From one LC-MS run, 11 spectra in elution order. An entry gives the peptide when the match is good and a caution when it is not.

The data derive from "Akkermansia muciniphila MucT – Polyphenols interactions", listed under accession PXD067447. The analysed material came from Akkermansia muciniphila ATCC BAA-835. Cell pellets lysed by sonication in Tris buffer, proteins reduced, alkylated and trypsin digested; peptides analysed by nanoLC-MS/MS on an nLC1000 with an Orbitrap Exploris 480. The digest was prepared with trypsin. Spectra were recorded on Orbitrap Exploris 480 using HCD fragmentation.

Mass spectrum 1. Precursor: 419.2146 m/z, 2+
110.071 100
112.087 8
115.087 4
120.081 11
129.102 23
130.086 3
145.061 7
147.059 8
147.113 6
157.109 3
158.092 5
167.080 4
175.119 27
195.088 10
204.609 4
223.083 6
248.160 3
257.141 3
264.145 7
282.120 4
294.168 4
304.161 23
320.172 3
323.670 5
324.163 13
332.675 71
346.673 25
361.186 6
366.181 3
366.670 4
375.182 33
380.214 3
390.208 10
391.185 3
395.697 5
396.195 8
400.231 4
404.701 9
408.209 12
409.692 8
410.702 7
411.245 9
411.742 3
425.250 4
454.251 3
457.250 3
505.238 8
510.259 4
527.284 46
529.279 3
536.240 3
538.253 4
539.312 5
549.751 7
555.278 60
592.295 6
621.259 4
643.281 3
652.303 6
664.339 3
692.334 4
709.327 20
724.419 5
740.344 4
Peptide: KGNAYER
Probability correct: 0.85
Runners-up: something else (prob. 0.15)
Matched intensity: 14%
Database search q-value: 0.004
Peptide ends: one end was not made by the enzyme
Ions assigned: immonium R-NH3 = 112.087, y1-H2O = 157.109, y1-NH3 = 158.092, y1 = 175.119, y2 = 304.161, prec-NH3++ = 410.702, y5 = 652.303, y6 = 709.327

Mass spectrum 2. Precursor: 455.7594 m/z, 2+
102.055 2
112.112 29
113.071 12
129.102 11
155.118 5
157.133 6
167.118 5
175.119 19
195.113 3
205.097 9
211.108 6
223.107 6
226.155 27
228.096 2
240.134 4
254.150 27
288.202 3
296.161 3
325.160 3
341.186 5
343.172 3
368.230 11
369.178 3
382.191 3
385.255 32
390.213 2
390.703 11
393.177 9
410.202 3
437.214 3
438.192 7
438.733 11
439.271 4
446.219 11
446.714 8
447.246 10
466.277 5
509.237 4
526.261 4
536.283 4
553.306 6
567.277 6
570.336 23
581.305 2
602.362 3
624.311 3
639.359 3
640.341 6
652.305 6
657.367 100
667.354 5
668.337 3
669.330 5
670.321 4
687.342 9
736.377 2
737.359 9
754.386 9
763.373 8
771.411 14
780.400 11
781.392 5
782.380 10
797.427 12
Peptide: (+26)-LNSNAPIR
Probability correct: 0.70
Runners-up: something else (prob. 0.30)
Ions assigned: a1 = 112.112, y1 = 175.119, a2 = 226.155, b2 = 254.150, y2 = 288.202, b3 = 341.186, y3-NH3 = 368.230, y3 = 385.255, b4-H2O = 437.214, prec-NH3++ = 447.246, b5-NH3 = 509.237, b5 = 526.261, y5-NH3 = 553.306, y5 = 570.336, y6-H2O = 639.359, y6-NH3 = 640.341, y6 = 657.367, y7-NH3 = 754.386, y7 = 771.411

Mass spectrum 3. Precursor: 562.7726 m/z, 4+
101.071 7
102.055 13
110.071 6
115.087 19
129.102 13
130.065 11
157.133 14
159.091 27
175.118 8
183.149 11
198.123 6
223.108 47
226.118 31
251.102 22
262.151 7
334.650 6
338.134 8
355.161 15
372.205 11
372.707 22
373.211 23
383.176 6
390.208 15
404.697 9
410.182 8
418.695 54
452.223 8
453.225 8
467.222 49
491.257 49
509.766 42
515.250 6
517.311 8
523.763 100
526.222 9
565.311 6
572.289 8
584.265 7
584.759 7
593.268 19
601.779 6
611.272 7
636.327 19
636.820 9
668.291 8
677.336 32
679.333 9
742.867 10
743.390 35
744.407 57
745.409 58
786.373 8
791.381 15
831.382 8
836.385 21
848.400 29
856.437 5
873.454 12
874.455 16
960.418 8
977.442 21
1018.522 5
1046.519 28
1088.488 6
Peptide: KGC(pam)NHGPAPIPQEGNWTQSR
Probability correct: 0.70
Runners-up: something else (prob. 0.30)
Ions assigned: immonium Q = 101.071, immonium E = 102.055, immonium H = 110.071, immonium W = 159.091, y1 = 175.118, internal-PQ-CO = 198.123, internal-PQ = 226.118, y2 = 262.151, b6++ = 334.650, internal-PQE = 355.161, b7++ = 383.176, y3 = 390.208, b8-NH3++ = 410.182, b8++ = 418.695, b9++ = 467.222, y4 = 491.257, b10-NH3++ = 515.250, b10++ = 523.763, internal-PQEGN = 526.222, b11++ = 572.289, y10++ = 601.779, b5 = 611.272, b6 = 668.291, y5 = 677.336, b15++ = 786.373, y6 = 791.381, y7-NH3 = 831.382, b8 = 836.385, y7 = 848.400, y8-NH3 = 960.418, y8 = 977.442, a10 = 1018.522, b10 = 1046.519

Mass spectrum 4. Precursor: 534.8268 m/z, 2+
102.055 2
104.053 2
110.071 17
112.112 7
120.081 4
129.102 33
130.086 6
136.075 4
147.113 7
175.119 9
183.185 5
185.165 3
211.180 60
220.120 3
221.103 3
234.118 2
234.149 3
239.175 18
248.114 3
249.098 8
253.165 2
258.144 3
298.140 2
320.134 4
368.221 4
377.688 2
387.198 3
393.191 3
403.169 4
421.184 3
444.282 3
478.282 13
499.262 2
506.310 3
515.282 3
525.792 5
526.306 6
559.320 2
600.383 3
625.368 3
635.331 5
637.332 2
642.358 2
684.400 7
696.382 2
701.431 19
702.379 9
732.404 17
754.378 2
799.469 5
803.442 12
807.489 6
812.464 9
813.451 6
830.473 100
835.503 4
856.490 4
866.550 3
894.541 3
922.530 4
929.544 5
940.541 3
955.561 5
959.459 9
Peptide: no confident match

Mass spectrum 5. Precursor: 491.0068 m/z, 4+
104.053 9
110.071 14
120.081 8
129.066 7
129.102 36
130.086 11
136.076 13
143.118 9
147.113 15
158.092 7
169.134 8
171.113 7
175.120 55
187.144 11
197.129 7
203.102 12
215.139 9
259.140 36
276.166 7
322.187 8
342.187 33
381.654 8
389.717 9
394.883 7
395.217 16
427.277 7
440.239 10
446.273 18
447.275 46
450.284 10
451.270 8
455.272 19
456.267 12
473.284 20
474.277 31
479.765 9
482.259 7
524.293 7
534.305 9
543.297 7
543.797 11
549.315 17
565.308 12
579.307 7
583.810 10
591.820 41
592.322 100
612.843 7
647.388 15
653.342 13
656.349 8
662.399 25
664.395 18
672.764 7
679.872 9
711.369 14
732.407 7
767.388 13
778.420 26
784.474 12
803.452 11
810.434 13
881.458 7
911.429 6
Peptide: RGQISNMENKANAC(pam)ILK
Probability correct: 0.35
Runners-up: something else (prob. 0.65)
Ions assigned: immonium M = 104.053, y1-H2O = 129.102, y1-NH3 = 130.086, y1 = 147.113, y3++ = 187.144, b3 = 342.187, a4 = 427.277, b4 = 455.272, b5-H2O = 524.293, y10-NH3++ = 579.307, y11++ = 653.342, b6 = 656.349, y6 = 732.407, y7 = 803.452

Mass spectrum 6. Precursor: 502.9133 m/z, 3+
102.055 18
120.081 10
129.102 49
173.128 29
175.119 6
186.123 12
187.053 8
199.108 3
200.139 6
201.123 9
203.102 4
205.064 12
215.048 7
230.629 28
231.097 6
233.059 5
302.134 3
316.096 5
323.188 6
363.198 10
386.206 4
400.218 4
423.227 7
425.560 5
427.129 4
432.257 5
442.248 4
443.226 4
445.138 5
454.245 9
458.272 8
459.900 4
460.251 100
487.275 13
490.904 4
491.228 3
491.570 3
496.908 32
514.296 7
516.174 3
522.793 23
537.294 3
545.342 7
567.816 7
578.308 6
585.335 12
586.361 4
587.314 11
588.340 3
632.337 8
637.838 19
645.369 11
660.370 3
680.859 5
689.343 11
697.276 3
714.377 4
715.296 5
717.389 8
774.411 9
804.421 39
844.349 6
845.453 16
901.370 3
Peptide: ECTEAKAEGKPTSR
Probability correct: 0.99
Matched intensity: 62%
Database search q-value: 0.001
Peptide ends: one end was not made by the enzyme
Ions assigned: a1 = 102.055, y1 = 175.119, internal-GK = 186.123, internal-PT = 199.108, internal-AK = 200.139, internal-TE-CO = 203.102, a2 = 205.064, b2-H2O = 215.048, y4++ = 230.629, internal-TE = 231.097, b2 = 233.059, internal-TEA = 302.134, b3-H2O = 316.096, y6++ = 323.188, y3 = 363.198, internal-KAEG = 386.206, internal-EAKA = 400.218, y8++ = 423.227, y12+++ = 425.560, y4-NH3 = 443.226, b4-H2O = 445.138, y13+++ = 459.900, y4 = 460.251, y9++ = 487.275, prec-H2O+++ = 496.908, b5-H2O = 516.174, y10++ = 522.793, y11-H2O++ = 578.308, y11++ = 587.314, y5 = 588.340, y12++ = 637.838, y6 = 645.369, y13++ = 689.343, y7 = 774.411, b8-H2O = 844.349, y8 = 845.453, b9-H2O = 901.370

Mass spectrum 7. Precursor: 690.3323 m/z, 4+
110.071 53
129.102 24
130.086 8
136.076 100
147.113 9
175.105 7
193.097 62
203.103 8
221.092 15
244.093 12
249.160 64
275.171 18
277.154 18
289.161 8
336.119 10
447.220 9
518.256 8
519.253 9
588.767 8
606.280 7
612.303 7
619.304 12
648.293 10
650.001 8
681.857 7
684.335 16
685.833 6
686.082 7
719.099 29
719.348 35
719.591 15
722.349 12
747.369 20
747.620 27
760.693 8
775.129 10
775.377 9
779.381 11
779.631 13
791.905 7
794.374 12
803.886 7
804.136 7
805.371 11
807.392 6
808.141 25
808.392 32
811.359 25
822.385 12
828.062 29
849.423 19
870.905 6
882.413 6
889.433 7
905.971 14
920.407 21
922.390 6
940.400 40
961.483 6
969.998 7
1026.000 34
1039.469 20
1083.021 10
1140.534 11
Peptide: LYTTDNPNVLRMEYKDDATAGN(deam)GAK
Probability correct: 0.98
Matched intensity: 44%
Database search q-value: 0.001
Ions assigned: y1-H2O = 129.102, y1-NH3 = 130.086, immonium Y = 136.076, y1 = 147.113, internal-TT = 203.103, internal-AGN(deam) = 244.093, a2 = 249.160, y3 = 275.171, b2 = 277.154, y5 = 447.220, y6 = 518.256, y12++ = 606.280, y7 = 619.304, y19+++ = 684.335, prec-H2O++++ = 685.833, prec-NH3++++ = 686.082, y20+++ = 722.349, y21+++ = 760.693, y22+++ = 794.374, b7 = 805.371, y23+++ = 828.062, y16++ = 870.905, y24+++ = 882.413, y10 = 920.407, y19++ = 1026.000, y20++ = 1083.021, y21++ = 1140.534

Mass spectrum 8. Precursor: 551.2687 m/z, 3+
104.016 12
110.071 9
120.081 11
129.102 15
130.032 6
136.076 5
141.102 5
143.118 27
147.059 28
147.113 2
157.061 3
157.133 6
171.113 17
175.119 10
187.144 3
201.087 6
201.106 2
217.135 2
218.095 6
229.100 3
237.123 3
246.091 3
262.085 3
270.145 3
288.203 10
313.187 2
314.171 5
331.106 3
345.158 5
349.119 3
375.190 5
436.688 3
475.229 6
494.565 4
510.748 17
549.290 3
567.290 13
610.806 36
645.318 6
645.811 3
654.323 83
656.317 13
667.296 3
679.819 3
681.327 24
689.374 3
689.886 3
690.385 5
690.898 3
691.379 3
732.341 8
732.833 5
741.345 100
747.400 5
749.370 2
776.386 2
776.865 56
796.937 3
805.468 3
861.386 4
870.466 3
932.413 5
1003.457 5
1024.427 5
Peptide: VAC(pam)SSLAAEAERMSR
Probability correct: 0.90
Matched intensity: 66%
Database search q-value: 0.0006
Ions assigned: a2 = 143.118, b2 = 171.113, y1 = 175.119, internal-AE = 201.087, internal-AC(pam)-CO = 218.095, internal-AC(pam) = 246.091, internal-C(pam)S = 262.085, internal-C(pam)SS-H2O = 331.106, b3 = 345.158, internal-C(pam)SS = 349.119, y6++ = 375.190, y8++ = 475.229, y13+++ = 494.565, y9++ = 510.748, y4 = 549.290, y10++ = 567.290, y11++ = 610.806, y12-H2O++ = 645.318, y12-NH3++ = 645.811, y12++ = 654.323, y6-NH3 = 732.341, y13-NH3++ = 732.833, y13++ = 741.345, y6 = 749.370, y14++ = 776.865, y7-NH3 = 861.386, y9-NH3 = 1003.457

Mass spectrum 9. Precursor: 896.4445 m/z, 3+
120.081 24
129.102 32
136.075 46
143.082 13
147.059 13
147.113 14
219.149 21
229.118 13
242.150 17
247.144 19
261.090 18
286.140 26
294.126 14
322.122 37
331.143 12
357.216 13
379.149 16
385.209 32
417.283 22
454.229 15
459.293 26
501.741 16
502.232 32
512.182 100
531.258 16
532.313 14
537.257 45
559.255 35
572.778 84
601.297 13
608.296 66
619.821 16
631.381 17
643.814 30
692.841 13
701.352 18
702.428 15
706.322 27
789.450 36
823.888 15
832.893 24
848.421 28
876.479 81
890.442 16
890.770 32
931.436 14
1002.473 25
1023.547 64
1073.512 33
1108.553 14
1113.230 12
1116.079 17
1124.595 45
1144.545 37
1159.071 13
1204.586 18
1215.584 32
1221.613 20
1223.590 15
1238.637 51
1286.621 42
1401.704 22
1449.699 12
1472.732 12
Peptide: not identified

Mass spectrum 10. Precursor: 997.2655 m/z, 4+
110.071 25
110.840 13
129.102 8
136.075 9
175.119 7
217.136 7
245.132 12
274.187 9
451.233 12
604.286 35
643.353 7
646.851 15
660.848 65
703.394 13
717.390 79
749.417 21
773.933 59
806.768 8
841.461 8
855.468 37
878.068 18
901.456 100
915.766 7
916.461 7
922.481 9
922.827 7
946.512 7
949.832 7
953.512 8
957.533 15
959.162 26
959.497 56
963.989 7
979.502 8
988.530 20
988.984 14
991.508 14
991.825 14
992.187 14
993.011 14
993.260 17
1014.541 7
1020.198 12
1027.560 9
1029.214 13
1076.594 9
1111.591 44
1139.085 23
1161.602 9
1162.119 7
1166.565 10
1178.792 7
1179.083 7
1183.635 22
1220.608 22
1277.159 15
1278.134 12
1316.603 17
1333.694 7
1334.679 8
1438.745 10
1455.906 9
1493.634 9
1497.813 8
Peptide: GLIRETSLSPEHLIYPVFVHEGTGNQPIPSLPGC(pam)TR
Probability correct: 0.35
Runners-up: something else (prob. 0.65)
Ions assigned: immonium H = 110.071, immonium Y = 136.075, y1 = 175.119, y8++ = 451.233, y5 = 604.286, b12++ = 660.848, b13++ = 717.390, b14++ = 773.933, b21+++ = 806.768, b15++ = 855.468, y8 = 901.456, b17++ = 953.512, b9 = 957.533, b26+++ = 959.162, b26+++ M+1 = 959.497, b27+++ = 991.508, prec-NH3++++ = 993.011, prec-NH3++++ M+1 = 993.260, y9 = 1014.541, b28+++ = 1029.214, b19++ = 1076.594, y10 = 1111.591, y21++ = 1139.085, b11 = 1183.635, y22++ = 1220.608, y23++ = 1277.159, y24++ = 1333.694

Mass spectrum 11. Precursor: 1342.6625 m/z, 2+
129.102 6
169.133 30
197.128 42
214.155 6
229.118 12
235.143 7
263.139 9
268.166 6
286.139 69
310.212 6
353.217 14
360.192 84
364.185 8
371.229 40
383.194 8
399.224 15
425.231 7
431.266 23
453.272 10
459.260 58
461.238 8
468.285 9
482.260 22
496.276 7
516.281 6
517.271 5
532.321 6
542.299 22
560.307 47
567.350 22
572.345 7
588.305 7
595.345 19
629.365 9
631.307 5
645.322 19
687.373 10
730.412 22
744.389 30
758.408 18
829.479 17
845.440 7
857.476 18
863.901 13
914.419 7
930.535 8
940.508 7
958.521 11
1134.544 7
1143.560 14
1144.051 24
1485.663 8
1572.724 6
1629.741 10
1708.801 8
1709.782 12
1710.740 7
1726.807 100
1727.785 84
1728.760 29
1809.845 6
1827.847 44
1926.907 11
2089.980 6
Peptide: LDGLPVYVTPGSCGLGT(-h2o)LSM(ox)FLNTCK
Probability correct: 0.10
Runners-up: LDGLPVYVTPGSCGLGTLSM(ox)FLNT(-h2o)CK (prob. 0.10); LDGLPVYVTPGS(-h2o)CGLGTLSM(ox)FLNTCK (prob. 0.10); LDGLPVYVTPGSCGLGTLS(-h2o)M(ox)FLNTCK (prob. 0.05); something else (prob. 0.65)
Ions assigned under the best match: y1-H2O = 129.102, b2 = 229.118, internal-GLP = 268.166, b3 = 286.139, internal-LPV = 310.212, internal-PVY = 360.192, internal-YVT = 364.185, a4 = 371.229, internal-DGLP = 383.194, b4 = 399.224, internal-PVYV = 459.260, internal-YVTP = 461.238, a5 = 468.285, b5 = 496.276, internal-PVYVT = 560.307, a6 = 567.350, b6 = 595.345, a7 = 730.412, b7 = 758.408, a8 = 829.479, b8 = 857.476, y17++ = 863.901, y18++ = 914.419, a9 = 930.535, b9-H2O = 940.508, b9 = 958.521, y22-H2O++ = 1134.544, y22++ = 1143.560, y15 = 1572.724, y16 = 1629.741, y17-NH3 = 1709.782, y17 = 1726.807, y18-H2O = 1809.845, y18 = 1827.847, y19 = 1926.907, y20 = 2089.980